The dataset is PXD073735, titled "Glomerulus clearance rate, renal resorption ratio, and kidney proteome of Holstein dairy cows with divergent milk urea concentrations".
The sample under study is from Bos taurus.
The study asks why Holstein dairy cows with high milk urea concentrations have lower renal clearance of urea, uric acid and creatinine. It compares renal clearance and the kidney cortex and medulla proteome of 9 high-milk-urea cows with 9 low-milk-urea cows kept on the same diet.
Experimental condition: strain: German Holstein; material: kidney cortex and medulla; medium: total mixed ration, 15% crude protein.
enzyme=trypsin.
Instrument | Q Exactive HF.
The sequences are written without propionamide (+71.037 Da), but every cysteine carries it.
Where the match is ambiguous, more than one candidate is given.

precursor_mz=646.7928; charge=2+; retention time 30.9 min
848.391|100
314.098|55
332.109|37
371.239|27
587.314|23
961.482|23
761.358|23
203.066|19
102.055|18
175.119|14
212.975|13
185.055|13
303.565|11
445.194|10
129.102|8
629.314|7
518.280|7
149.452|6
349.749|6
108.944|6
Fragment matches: 175.12: y1; 371.24: y3; 587.31: y5; 761.36: y6; 848.39: y7; 961.48: y8; 203.07: b2; 332.11: b3; 445.19: b4; 185.06: b2-H2O; 314.10: b3-H2O; 102.06: E immonium
Matches:
#1 DSEISCSEPVR (confidence 99%)
Molecular formula: C51H85N15O22S
Calculated monoisotopic mass: 1291.5714 Da
Precursor mass error: -0.3 ppm
Intensity explained: 85%
Bonds covered: 7 of 10
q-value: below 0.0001
Protein: Epithelial cell adhesion molecule (EPCAM, Q3T0L5)
Taxon: Bos taurus
Stretches of unproven order: D1-S2, S7-E8, P9-V10